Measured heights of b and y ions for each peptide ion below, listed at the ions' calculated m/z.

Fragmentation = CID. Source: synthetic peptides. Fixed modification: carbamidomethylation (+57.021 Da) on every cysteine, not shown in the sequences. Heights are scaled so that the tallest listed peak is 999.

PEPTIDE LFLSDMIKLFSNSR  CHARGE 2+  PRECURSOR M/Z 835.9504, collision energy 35
m/z=1557.809 | ab=6 | label=y13
m/z=1496.782 | ab=24 | label=b13
m/z=1410.741 | ab=151 | label=y12
m/z=1409.750 | ab=25 | label=b12
m/z=1297.657 | ab=348 | label=y11
m/z=1295.707 | ab=37 | label=b11
m/z=1210.625 | ab=236 | label=y10
m/z=1208.675 | ab=180 | label=b10
m/z=1095.598 | ab=424 | label=y9
m/z=1061.606 | ab=356 | label=b9
m/z=964.557 | ab=494 | label=y8
m/z=948.522 | ab=92 | label=b8
m/z=851.473 | ab=999 | label=y7
m/z=820.427 | ab=201 | label=b7
m/z=779.408 | ab=338 | label=y13^2
m/z=723.378 | ab=934 | label=y6
m/z=707.343 | ab=286 | label=b6
m/z=705.874 | ab=786 | label=y12^2
m/z=649.332 | ab=304 | label=y11^2
m/z=610.294 | ab=689 | label=y5
m/z=605.816 | ab=69 | label=y10^2
m/z=576.303 | ab=106 | label=b5
m/z=548.303 | ab=261 | label=y9^2
m/z=531.307 | ab=23 | label=b9^2
m/z=482.782 | ab=12 | label=y8^2
m/z=463.226 | ab=315 | label=y4
m/z=461.276 | ab=17 | label=b4
m/z=426.240 | ab=24 | label=y7^2
m/z=376.194 | ab=54 | label=y3
m/z=374.244 | ab=35 | label=b3
m/z=262.151 | ab=21 | label=y2
m/z=261.160 | ab=88 | label=b2

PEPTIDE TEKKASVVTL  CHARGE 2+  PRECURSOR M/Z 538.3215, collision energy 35
m/z=974.588 | ab=3 | label=y9
m/z=944.541 | ab=82 | label=b9
m/z=845.545 | ab=368 | label=y8
m/z=843.493 | ab=999 | label=b8
m/z=744.425 | ab=306 | label=b7
m/z=717.451 | ab=150 | label=y7
m/z=645.357 | ab=65 | label=b6
m/z=589.356 | ab=14 | label=y6
m/z=558.325 | ab=97 | label=b5
m/z=518.318 | ab=19 | label=y5
m/z=487.287 | ab=80 | label=b4
m/z=472.774 | ab=830 | label=b9^2
m/z=431.286 | ab=27 | label=y4
m/z=423.276 | ab=449 | label=y8^2
m/z=422.250 | ab=242 | label=b8^2
m/z=372.716 | ab=29 | label=b7^2
m/z=359.229 | ab=42 | label=y7^2
m/z=359.193 | ab=42 | label=b3
m/z=332.218 | ab=74 | label=y3
m/z=323.182 | ab=4 | label=b6^2
m/z=233.150 | ab=610 | label=y2
m/z=231.098 | ab=268 | label=b2

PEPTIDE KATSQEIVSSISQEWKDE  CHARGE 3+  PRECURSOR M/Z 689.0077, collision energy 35
m/z=1674.833 | ab=2 | label=b15
m/z=1549.738 | ab=1 | label=y13
m/z=1488.754 | ab=4 | label=b14
m/z=1420.695 | ab=1 | label=y12
m/z=1359.711 | ab=2 | label=b13
m/z=1307.611 | ab=2 | label=y11
m/z=1231.653 | ab=16 | label=b12
m/z=1208.543 | ab=5 | label=y10
m/z=1144.621 | ab=27 | label=b11
m/z=1121.511 | ab=11 | label=y9
m/z=1034.479 | ab=13 | label=y8
m/z=1031.537 | ab=24 | label=b10
m/z=968.960 | ab=73 | label=y17^2
m/z=959.481 | ab=653 | label=b17^2
m/z=944.505 | ab=13 | label=b9
m/z=933.442 | ab=17 | label=y16^2
m/z=921.395 | ab=106 | label=y7
m/z=901.968 | ab=999 | label=b16^2
m/z=882.918 | ab=11 | label=y15^2
m/z=857.473 | ab=64 | label=b8
m/z=837.920 | ab=398 | label=b15^2
m/z=834.363 | ab=57 | label=y6
m/z=775.373 | ab=15 | label=y13^2
m/z=758.404 | ab=46 | label=b7
m/z=744.881 | ab=209 | label=b14^2
m/z=706.304 | ab=47 | label=y5
m/z=680.359 | ab=231 | label=b13^2
m/z=654.309 | ab=71 | label=y11^2
m/z=645.320 | ab=79 | label=b6
m/z=616.330 | ab=179 | label=b12^2
m/z=604.775 | ab=33 | label=y10^2
m/z=577.262 | ab=110 | label=y4
m/z=572.814 | ab=41 | label=b11^2
m/z=561.259 | ab=30 | label=y9^2
m/z=517.743 | ab=26 | label=y8^2
m/z=516.278 | ab=19 | label=b5
m/z=516.272 | ab=19 | label=b10^2
m/z=461.201 | ab=31 | label=y7^2
m/z=429.240 | ab=31 | label=b8^2
m/z=391.182 | ab=130 | label=y3
m/z=388.219 | ab=7 | label=b4
m/z=379.706 | ab=9 | label=b7^2
m/z=323.164 | ab=7 | label=b6^2
m/z=301.187 | ab=5 | label=b3
m/z=289.134 | ab=1 | label=y4^2
m/z=263.087 | ab=95 | label=y2
m/z=200.139 | ab=2 | label=b2
m/z=194.613 | ab=1 | label=b4^2

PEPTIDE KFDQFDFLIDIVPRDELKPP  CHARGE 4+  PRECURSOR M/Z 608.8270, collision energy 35
m/z=1269.615 | ab=4 | label=b10
m/z=1154.588 | ab=3 | label=b9
m/z=1110.589 | ab=1 | label=b18^2
m/z=1050.594 | ab=2 | label=y9
m/z=1046.541 | ab=9 | label=b17^2
m/z=1041.504 | ab=81 | label=b8
m/z=957.522 | ab=7 | label=y16^2
m/z=951.526 | ab=5 | label=y8
m/z=928.420 | ab=58 | label=b7
m/z=925.478 | ab=10 | label=b15^2
m/z=883.988 | ab=11 | label=y15^2
m/z=867.964 | ab=361 | label=b14^2
m/z=854.473 | ab=32 | label=y7
m/z=826.475 | ab=40 | label=y14^2
m/z=789.914 | ab=74 | label=b13^2
m/z=781.352 | ab=39 | label=b6
m/z=773.079 | ab=46 | label=b19^3
m/z=768.735 | ab=29 | label=y19^3
m/z=752.940 | ab=32 | label=y13^2
m/z=741.387 | ab=65 | label=b12^2
m/z=740.728 | ab=36 | label=b18^3
m/z=719.712 | ab=17 | label=y18^3
m/z=698.372 | ab=17 | label=y6
m/z=696.398 | ab=417 | label=y12^2
m/z=691.853 | ab=62 | label=b11^2
m/z=681.370 | ab=14 | label=y17^3
m/z=666.325 | ab=14 | label=b5
m/z=660.335 | ab=15 | label=b16^3
m/z=639.856 | ab=538 | label=y11^2
m/z=638.684 | ab=12 | label=y16^3
m/z=635.311 | ab=49 | label=b10^2
m/z=617.321 | ab=9 | label=b15^3
m/z=583.345 | ab=89 | label=y5
m/z=582.343 | ab=208 | label=y10^2
m/z=578.979 | ab=999 | label=b14^3
m/z=577.798 | ab=147 | label=b9^2
m/z=551.319 | ab=69 | label=y14^3
m/z=521.256 | ab=136 | label=b8^2
m/z=519.256 | ab=23 | label=b4
m/z=502.296 | ab=57 | label=y13^3
m/z=476.267 | ab=87 | label=y8^2
m/z=464.714 | ab=172 | label=b7^2
m/z=464.601 | ab=172 | label=y12^3
m/z=454.302 | ab=20 | label=y4
m/z=391.198 | ab=22 | label=b3
m/z=391.179 | ab=22 | label=b6^2
m/z=341.218 | ab=8 | label=y3
m/z=333.666 | ab=6 | label=b5^2
m/z=292.176 | ab=7 | label=y5^2
m/z=285.496 | ab=4 | label=y7^3
m/z=276.171 | ab=5 | label=b2
m/z=260.132 | ab=4 | label=b4^2
m/z=213.123 | ab=19 | label=y2

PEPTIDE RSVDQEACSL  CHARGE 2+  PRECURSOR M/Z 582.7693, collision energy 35
m/z=1033.437 | ab=113 | label=b9
m/z=1008.430 | ab=1 | label=y9
m/z=946.405 | ab=999 | label=b8
m/z=921.398 | ab=13 | label=y8
m/z=822.330 | ab=69 | label=y7
m/z=786.374 | ab=784 | label=b7
m/z=715.337 | ab=371 | label=b6
m/z=707.303 | ab=76 | label=y6
m/z=586.294 | ab=30 | label=b5
m/z=517.222 | ab=974 | label=b9^2
m/z=473.706 | ab=204 | label=b8^2
m/z=458.236 | ab=223 | label=b4
m/z=450.202 | ab=149 | label=y4
m/z=393.691 | ab=153 | label=b7^2
m/z=379.165 | ab=428 | label=y3
m/z=358.172 | ab=19 | label=b6^2
m/z=343.209 | ab=114 | label=b3
m/z=293.651 | ab=2 | label=b5^2
m/z=244.140 | ab=26 | label=b2
m/z=219.134 | ab=371 | label=y2

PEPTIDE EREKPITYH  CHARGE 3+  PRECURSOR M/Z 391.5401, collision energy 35
m/z=887.462 | ab=1 | label=y7
m/z=854.473 | ab=1 | label=b7
m/z=758.420 | ab=1 | label=y6
m/z=753.425 | ab=19 | label=b6
m/z=640.341 | ab=7 | label=b5
m/z=630.325 | ab=280 | label=y5
m/z=543.289 | ab=635 | label=b4
m/z=533.272 | ab=252 | label=y4
m/z=522.285 | ab=5 | label=y8^2
m/z=509.272 | ab=322 | label=b8^2
m/z=444.235 | ab=26 | label=y7^2
m/z=427.740 | ab=22 | label=b7^2
m/z=420.188 | ab=483 | label=y3
m/z=415.194 | ab=79 | label=b3
m/z=379.713 | ab=500 | label=y6^2
m/z=377.216 | ab=160 | label=b6^2
m/z=320.674 | ab=125 | label=b5^2
m/z=319.140 | ab=88 | label=y2
m/z=315.666 | ab=999 | label=y5^2
m/z=286.151 | ab=58 | label=b2
m/z=272.148 | ab=5 | label=b4^2
m/z=267.140 | ab=5 | label=y4^2
m/z=210.598 | ab=5 | label=y3^2
m/z=208.100 | ab=6 | label=b3^2
m/z=160.074 | ab=1 | label=y2^2
m/z=156.077 | ab=380 | label=y1

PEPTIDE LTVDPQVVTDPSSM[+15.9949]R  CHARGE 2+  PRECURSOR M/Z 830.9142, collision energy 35
m/z=1486.709 | ab=22 | label=b14
m/z=1446.689 | ab=21 | label=y13
m/z=1347.621 | ab=127 | label=y12
m/z=1339.674 | ab=3 | label=b13
m/z=1252.642 | ab=12 | label=b12
m/z=1232.594 | ab=608 | label=y11
m/z=1165.610 | ab=3 | label=b11
m/z=1135.541 | ab=31 | label=y10
m/z=1068.557 | ab=518 | label=b10
m/z=1007.483 | ab=179 | label=y9
m/z=953.530 | ab=94 | label=b9
m/z=908.414 | ab=799 | label=y8
m/z=852.483 | ab=210 | label=b8
m/z=809.346 | ab=612 | label=y7
m/z=774.372 | ab=30 | label=y14^2
m/z=753.414 | ab=387 | label=b7
m/z=723.848 | ab=181 | label=y13^2
m/z=708.298 | ab=342 | label=y6
m/z=674.314 | ab=172 | label=y12^2
m/z=654.346 | ab=82 | label=b6
m/z=616.801 | ab=785 | label=y11^2
m/z=593.271 | ab=999 | label=y5
m/z=526.287 | ab=18 | label=b5
m/z=504.245 | ab=3 | label=y9^2
m/z=496.218 | ab=15 | label=y4
m/z=429.234 | ab=195 | label=b4
m/z=409.186 | ab=18 | label=y3
m/z=405.177 | ab=2 | label=y7^2
m/z=322.154 | ab=9 | label=y2
m/z=314.207 | ab=4 | label=b3

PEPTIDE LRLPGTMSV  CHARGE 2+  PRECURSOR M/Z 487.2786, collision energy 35
m/z=860.466 | ab=5 | label=y8
m/z=856.471 | ab=170 | label=b8
m/z=769.439 | ab=564 | label=b7
m/z=704.365 | ab=121 | label=y7
m/z=638.398 | ab=145 | label=b6
m/z=591.281 | ab=330 | label=y6
m/z=537.351 | ab=27 | label=b5
m/z=494.228 | ab=3 | label=y5
m/z=480.329 | ab=16 | label=b4
m/z=437.206 | ab=22 | label=y4
m/z=430.737 | ab=4 | label=y8^2
m/z=428.739 | ab=999 | label=b8^2
m/z=385.223 | ab=104 | label=b7^2
m/z=383.277 | ab=294 | label=b3
m/z=336.159 | ab=103 | label=y3
m/z=319.703 | ab=1 | label=b6^2
m/z=270.192 | ab=85 | label=b2
m/z=269.179 | ab=2 | label=b5^2
m/z=205.118 | ab=281 | label=y2

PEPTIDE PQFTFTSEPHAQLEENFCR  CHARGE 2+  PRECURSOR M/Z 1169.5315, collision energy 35
m/z=1965.876 | ab=24 | label=y16
m/z=1864.828 | ab=40 | label=y15
m/z=1856.845 | ab=12 | label=b16
m/z=1742.802 | ab=43 | label=b15
m/z=1717.760 | ab=114 | label=y14
m/z=1616.712 | ab=140 | label=y13
m/z=1613.759 | ab=60 | label=b14
m/z=1529.680 | ab=96 | label=y12
m/z=1484.717 | ab=62 | label=b13
m/z=1400.638 | ab=999 | label=y11
m/z=1371.633 | ab=73 | label=b12
m/z=1303.585 | ab=43 | label=y10
m/z=1243.574 | ab=96 | label=b11
m/z=1172.537 | ab=3 | label=b10
m/z=1121.005 | ab=12 | label=y18^2
m/z=1095.489 | ab=108 | label=y8
m/z=1082.476 | ab=2 | label=b18^2
m/z=1056.976 | ab=145 | label=y17^2
m/z=1035.478 | ab=11 | label=b9
m/z=1002.460 | ab=2 | label=b17^2
m/z=983.442 | ab=33 | label=y16^2
m/z=967.430 | ab=97 | label=y7
m/z=938.425 | ab=67 | label=b8
m/z=932.918 | ab=22 | label=y15^2
m/z=928.926 | ab=1 | label=b16^2
m/z=859.384 | ab=9 | label=y14^2
m/z=854.346 | ab=79 | label=y6
m/z=809.383 | ab=10 | label=b7
m/z=807.383 | ab=1 | label=b14^2
m/z=765.344 | ab=2 | label=y12^2
m/z=725.304 | ab=76 | label=y5
m/z=722.351 | ab=18 | label=b6
m/z=700.822 | ab=11 | label=y11^2
m/z=686.320 | ab=13 | label=b12^2
m/z=652.296 | ab=2 | label=y10^2
m/z=622.291 | ab=4 | label=b11^2
m/z=621.303 | ab=21 | label=b5
m/z=596.261 | ab=63 | label=y4
m/z=482.218 | ab=11 | label=y3
m/z=474.235 | ab=14 | label=b4
m/z=373.187 | ab=22 | label=b3
m/z=335.150 | ab=1 | label=y2

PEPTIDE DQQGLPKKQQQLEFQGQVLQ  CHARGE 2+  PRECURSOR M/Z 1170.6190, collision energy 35
m/z=1982.009 | ab=20 | label=b17
m/z=1969.087 | ab=25 | label=y17
m/z=1912.065 | ab=7 | label=y16
m/z=1853.950 | ab=46 | label=b16
m/z=1798.981 | ab=360 | label=y15
m/z=1796.929 | ab=216 | label=b15
m/z=1701.928 | ab=11 | label=y14
m/z=1668.870 | ab=212 | label=b14
m/z=1573.833 | ab=126 | label=y13
m/z=1521.802 | ab=457 | label=b13
m/z=1445.738 | ab=58 | label=y12
m/z=1392.759 | ab=303 | label=b12
m/z=1317.680 | ab=53 | label=y11
m/z=1279.675 | ab=175 | label=b11
m/z=1189.621 | ab=20 | label=y10
m/z=1151.617 | ab=166 | label=b10
m/z=1113.105 | ab=650 | label=y19^2
m/z=1097.584 | ab=999 | label=b19^2
m/z=1061.563 | ab=68 | label=y9
m/z=1049.076 | ab=58 | label=y18^2
m/z=1041.042 | ab=483 | label=b18^2
m/z=1023.558 | ab=173 | label=b9
m/z=991.508 | ab=312 | label=b17^2
m/z=985.047 | ab=247 | label=y17^2
m/z=956.536 | ab=103 | label=y16^2
m/z=948.479 | ab=91 | label=y8
m/z=927.479 | ab=46 | label=b16^2
m/z=899.994 | ab=538 | label=y15^2
m/z=898.968 | ab=83 | label=b15^2
m/z=895.500 | ab=142 | label=b8
m/z=851.468 | ab=95 | label=y14^2
m/z=834.939 | ab=32 | label=b14^2
m/z=819.436 | ab=200 | label=y7
m/z=787.420 | ab=7 | label=y13^2
m/z=767.405 | ab=22 | label=b7
m/z=761.405 | ab=63 | label=b13^2
m/z=696.883 | ab=3 | label=b12^2
m/z=672.367 | ab=99 | label=y6
m/z=640.341 | ab=12 | label=b11^2
m/z=639.310 | ab=14 | label=b6
m/z=576.312 | ab=4 | label=b10^2
m/z=544.309 | ab=63 | label=y5
m/z=542.257 | ab=185 | label=b5
m/z=487.287 | ab=10 | label=y4
m/z=429.173 | ab=95 | label=b4
m/z=372.151 | ab=16 | label=b3
m/z=359.229 | ab=10 | label=y3